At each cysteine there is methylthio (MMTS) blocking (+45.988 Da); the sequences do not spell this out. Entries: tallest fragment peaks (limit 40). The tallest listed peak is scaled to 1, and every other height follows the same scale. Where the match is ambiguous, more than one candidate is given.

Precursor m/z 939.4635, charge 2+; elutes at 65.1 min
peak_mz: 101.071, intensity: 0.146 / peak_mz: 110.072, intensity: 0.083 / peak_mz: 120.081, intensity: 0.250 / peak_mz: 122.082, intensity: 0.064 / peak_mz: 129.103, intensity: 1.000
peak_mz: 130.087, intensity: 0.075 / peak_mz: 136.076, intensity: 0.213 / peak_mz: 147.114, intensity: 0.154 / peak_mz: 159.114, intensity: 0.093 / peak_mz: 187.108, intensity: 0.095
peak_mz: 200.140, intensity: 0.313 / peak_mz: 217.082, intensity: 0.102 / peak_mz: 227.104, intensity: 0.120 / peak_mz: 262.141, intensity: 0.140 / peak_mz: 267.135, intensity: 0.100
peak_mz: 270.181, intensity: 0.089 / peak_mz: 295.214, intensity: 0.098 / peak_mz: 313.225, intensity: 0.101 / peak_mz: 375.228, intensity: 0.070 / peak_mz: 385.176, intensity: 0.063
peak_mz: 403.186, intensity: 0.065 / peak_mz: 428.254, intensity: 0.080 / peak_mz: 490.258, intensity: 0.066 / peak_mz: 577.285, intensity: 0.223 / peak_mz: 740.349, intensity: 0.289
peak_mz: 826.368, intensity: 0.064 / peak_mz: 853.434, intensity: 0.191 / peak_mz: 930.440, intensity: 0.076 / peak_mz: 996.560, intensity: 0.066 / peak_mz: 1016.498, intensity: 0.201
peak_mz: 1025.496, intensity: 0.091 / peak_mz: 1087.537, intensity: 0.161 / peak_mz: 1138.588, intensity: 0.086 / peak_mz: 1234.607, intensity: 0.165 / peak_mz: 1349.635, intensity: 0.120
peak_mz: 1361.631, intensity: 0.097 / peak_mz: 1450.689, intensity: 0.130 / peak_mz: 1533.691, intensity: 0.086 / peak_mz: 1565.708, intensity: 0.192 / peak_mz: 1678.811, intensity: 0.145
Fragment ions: 147.114 = y1 +K, 262.141 = y2 +D, 375.228 = y3 +L, 490.258 = y4 +D, 577.285 = y5 +S, 740.349 = y6 +Y, 853.434 = y7 +L, 1016.498 = y8 +Y, 1087.537 = y9 +A, 1234.607 = y10 +F, 1349.635 = y11 +D, 1450.689 = y12 +T, 1565.708 = y13 +D, 200.140 = b2 +AK, 313.225 = b3 +L, 428.254 = b4 +D, 1025.496 = b9, 1138.588 = b10 +L, 129.103 = y1-H2O, 130.087 = y1-NH3, 295.214 = b3-H2O, 217.082 = int(DT), 120.081 = immonium F, 136.076 = immonium Y
Top candidate: AKLDTDFAYLYSDLDK
Assignment confidence: confident, 99%
Next best: none
Mods: none; Share of listed intensity explained: 76%; Protein's organism: Saccharomyces cerevisiae; Precursor neutral mass: 1876.912 Da

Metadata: Species: Saccharomyces cerevisiae. Conditions of this sample: material: mitochondria; method: Orbitrap Exploris 480, DDA positive mode. Protein digestion was performed with trypsin.